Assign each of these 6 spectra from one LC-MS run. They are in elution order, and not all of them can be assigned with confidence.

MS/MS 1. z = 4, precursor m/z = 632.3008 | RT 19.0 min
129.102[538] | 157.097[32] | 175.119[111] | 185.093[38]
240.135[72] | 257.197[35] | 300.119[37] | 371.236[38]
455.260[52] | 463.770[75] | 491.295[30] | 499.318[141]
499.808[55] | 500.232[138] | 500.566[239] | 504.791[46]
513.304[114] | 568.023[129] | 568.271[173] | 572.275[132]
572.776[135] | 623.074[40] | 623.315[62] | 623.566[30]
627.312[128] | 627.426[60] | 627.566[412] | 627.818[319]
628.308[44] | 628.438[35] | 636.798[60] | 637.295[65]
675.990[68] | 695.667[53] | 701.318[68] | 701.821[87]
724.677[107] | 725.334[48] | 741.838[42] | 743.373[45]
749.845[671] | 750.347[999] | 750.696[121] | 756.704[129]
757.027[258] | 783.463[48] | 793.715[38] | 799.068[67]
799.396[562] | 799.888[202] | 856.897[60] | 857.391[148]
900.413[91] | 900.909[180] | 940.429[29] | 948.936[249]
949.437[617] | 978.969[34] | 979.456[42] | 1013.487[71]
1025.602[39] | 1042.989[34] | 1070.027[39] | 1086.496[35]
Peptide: ASVPSGASTGEHEAWELRDGDAKR 90%
Fragment matches:
ion	m/z
y1	175.119
b3-18	240.135
y21^4+	568.023
y21^4+ isotope	568.271
y10^2+	623.315
y19^3+	695.667
y20^3+	724.677
b15-18^2+	725.334
y21^3+	757.027
y17^2+	978.969
y19^2+	1042.989
y20^2+	1086.496

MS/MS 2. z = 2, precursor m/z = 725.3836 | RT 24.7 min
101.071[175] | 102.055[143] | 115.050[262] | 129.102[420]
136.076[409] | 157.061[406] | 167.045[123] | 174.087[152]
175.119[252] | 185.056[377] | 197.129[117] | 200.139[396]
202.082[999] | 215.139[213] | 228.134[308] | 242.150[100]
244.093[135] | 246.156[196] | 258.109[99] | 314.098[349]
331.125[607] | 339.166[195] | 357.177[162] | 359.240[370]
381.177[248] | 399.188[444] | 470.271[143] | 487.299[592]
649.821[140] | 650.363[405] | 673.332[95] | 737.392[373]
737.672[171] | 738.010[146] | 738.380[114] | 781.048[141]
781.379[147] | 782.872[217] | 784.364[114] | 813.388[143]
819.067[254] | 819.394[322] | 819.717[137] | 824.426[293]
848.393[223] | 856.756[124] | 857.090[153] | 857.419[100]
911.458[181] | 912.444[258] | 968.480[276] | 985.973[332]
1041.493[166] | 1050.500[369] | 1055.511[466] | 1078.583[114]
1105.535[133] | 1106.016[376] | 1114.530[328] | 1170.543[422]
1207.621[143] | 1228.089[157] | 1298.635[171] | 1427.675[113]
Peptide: NKEDLYAGDLALK 60%; or NEGLDSHVPRAVR 5%; or something unlisted 35%
Fragment matches, taking the likeliest candidate:
ion	m/z
immonium E	102.055
y1-18	129.102
immonium Y	136.076
y10	1078.583
y11	1207.621
Likely also present: SNEINLQEFKMHEKDSGSSSYQIAR, 4+, precursor 725.34. Ions: y1 175.119, b2 202.082, y2 246.156, b3 331.125, y3 359.240, y4 487.299, y5 650.363, y6 737.392, y7 824.426, y8 911.458, y9 968.480, y10 1055.511, y11 1170.543, y12 1298.635, y13 1427.675

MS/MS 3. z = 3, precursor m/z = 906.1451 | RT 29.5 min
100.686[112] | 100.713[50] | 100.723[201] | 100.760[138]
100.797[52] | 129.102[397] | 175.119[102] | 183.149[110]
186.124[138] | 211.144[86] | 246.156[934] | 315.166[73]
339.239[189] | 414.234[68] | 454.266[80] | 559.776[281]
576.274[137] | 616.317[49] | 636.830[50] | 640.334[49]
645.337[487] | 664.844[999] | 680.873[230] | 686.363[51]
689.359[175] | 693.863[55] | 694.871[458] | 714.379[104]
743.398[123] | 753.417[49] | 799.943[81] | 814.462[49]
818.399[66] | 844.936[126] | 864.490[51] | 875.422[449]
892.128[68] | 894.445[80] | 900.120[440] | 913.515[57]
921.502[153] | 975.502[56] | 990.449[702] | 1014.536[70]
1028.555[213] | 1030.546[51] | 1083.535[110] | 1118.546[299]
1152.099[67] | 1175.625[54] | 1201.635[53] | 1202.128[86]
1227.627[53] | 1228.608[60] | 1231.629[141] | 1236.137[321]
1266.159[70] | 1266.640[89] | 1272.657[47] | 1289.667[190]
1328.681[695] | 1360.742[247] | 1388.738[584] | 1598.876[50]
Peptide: GKEVLMRVDFNVPLKDGEITNDAR 99%
Fragment matches:
ion	m/z
y1	175.119
internal-PL-28	183.149
b2	186.124
internal-PL	211.144
y2	246.156
b3	315.166
internal-PLK	339.239
b4	414.234
internal-PLKD	454.266
y10^2+	559.776
y5	576.274
y11^2+	616.317
b11-17^2+	636.830
internal-PLKDGE	640.334
b11^2+	645.337
y12^2+	664.844
b12-17^2+	686.363
y6	689.359
b12^2+	694.871
y13^2+	714.379
b13^2+	743.398
b14^2+	799.943
b7	814.462
y7	818.399
y15^2+	844.936
y8	875.422
b16^2+	921.502
y9	990.449
b18^2+	1014.536
b9	1028.555
y10	1118.546
y20^2+	1152.099
b10	1175.625
y21^2+	1201.635
y21^2+ isotope	1202.128
b22-17^2+	1227.627
y11	1231.629
b22^2+	1236.137
y22^2+	1266.159
b11	1289.667
y12	1328.681
a12	1360.742
b12	1388.738
b14	1598.876

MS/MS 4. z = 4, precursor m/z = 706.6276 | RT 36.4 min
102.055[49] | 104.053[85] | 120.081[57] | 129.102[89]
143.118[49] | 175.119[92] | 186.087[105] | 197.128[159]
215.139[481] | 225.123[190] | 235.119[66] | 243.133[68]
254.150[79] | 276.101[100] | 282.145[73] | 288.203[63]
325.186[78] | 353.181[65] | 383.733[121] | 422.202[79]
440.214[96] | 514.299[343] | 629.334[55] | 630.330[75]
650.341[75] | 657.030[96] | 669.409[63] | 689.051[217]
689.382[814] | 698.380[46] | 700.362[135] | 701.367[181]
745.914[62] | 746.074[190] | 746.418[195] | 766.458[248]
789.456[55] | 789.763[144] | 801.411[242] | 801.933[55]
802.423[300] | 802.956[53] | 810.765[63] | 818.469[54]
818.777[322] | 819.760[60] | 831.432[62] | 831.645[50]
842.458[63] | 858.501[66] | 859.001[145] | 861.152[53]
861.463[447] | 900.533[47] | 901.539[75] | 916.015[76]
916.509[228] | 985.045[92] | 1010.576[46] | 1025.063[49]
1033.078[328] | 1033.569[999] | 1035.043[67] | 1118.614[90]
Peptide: ELGASMGIPHDILWRHPFPGPGLAVR 90%
Fragment matches:
ion	m/z
a1	102.055
immonium M	104.053
immonium F	120.081
y1	175.119
a2	215.139
b2-18	225.123
b2	243.133
internal-SMG	276.101
b3-18	282.145
internal-GPGL	325.186
b4-18	353.181
y8^2+	383.733
b5-18	440.214
y7	669.409
y18^3+	689.051
y8	766.458
y15^2+	858.501
y16^2+	916.015
y10	1010.576
y18^2+	1033.078
Likely also present: ANLNKVFLMGNLTADPELR, 3+, precursor 706.05. Ions: b2 186.087, y2 288.203, y4 514.299, y6 700.362, y7 801.411, b8 900.533

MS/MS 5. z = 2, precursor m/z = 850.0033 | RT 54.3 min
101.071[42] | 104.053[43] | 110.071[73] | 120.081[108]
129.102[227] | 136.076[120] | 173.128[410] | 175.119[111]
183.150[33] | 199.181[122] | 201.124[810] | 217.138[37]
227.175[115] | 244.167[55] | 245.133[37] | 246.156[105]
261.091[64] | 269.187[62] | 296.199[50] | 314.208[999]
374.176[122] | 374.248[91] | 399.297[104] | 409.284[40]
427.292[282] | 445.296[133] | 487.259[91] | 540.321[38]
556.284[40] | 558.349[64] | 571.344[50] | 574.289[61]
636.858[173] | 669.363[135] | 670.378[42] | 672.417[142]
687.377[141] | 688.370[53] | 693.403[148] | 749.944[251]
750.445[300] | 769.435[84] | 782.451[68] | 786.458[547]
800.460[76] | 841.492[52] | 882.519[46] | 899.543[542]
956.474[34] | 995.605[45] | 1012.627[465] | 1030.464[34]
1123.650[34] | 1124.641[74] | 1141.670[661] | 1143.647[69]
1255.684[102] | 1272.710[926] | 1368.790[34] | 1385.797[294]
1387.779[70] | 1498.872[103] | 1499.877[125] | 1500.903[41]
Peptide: TVLIMELINNIAKAR 99%
Fragment matches:
ion	m/z
immonium M	104.053
a2	173.128
y1	175.119
internal-LI-28	199.181
b2	201.124
internal-IM-28	217.138
internal-LI	227.175
internal-IM	245.133
y2	246.156
internal-ME	261.091
b3-18	296.199
b3	314.208
internal-IME	374.176
y3	374.248
a4	399.297
b4-18	409.284
b4	427.292
internal-LIME	487.259
b5-18	540.321
y10^2+	571.344
y11^2+	636.858
b6-18	669.363
y6	672.417
b6	687.377
y12^2+	693.403
y13^2+	749.944
y13^2+ isotope	750.445
y7-17	769.435
b7-18	782.451
y7	786.458
b7	800.460
precursor-17^2+	841.492
y8-17	882.519
y8	899.543
y9-17	995.605
y9	1012.627
y10-18	1123.650
y10-17	1124.641
y10	1141.670
y11-17	1255.684
y11	1272.710
y12	1385.797
y13	1498.872
y13 isotope	1499.877

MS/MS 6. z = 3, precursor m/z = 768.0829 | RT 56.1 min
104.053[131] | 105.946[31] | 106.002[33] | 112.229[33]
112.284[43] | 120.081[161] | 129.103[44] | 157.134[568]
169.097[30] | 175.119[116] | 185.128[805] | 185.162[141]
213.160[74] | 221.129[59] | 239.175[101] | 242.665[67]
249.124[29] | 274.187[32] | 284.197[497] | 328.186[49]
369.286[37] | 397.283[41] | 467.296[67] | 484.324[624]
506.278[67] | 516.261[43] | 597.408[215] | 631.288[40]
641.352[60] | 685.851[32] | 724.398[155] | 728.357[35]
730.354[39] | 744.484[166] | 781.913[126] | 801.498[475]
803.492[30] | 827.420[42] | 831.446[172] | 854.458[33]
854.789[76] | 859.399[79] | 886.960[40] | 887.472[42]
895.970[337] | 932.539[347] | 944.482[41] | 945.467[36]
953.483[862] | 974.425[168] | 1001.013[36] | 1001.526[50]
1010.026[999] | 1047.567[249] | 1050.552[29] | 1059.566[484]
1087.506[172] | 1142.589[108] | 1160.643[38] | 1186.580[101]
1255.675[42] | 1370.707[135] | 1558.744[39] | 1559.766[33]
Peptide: ALVLDEVDRMLDMGFLPIVR 99%
Fragment matches:
ion	m/z
immonium M	104.053
immonium F	120.081
a2	157.134
y1	175.119
b2	185.128
internal-LV	213.160
y4^2+	242.665
y2	274.187
b3	284.197
internal-VLD	328.186
a4	369.286
b4	397.283
y4-17	467.296
y4	484.324
b9^2+	506.278
internal-DRML	516.261
y5	597.408
b6	641.352
b12^2+	685.851
y12^2+	724.398
y6	744.484
y13^2+	781.913
y7	801.498
y14^2+	831.446
y15-18^2+	886.960
y15^2+	895.970
y8	932.539
y16-18^2+	944.482
y16^2+	953.483
y17-18^2+	1001.013
y17^2+	1010.026
y9	1047.567
y18-18^2+	1050.552
y18^2+	1059.566
b10	1142.589
y10	1160.643
b11	1255.675
b12	1370.707

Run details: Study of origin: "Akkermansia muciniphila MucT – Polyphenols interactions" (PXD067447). The sample material stems from Akkermansia muciniphila ATCC BAA-835. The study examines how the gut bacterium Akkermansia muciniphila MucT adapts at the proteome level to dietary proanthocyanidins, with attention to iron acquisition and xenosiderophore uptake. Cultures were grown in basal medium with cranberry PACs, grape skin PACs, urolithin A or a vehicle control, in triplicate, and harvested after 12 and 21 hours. Sample details: strain: MucT (ATCC BAA-835); material: cells; medium: basal medium; treatment: vehicle control; time: 12 h. Protease: trypsin. Instrument used: Orbitrap Exploris 480. Fragmentation used: HCD.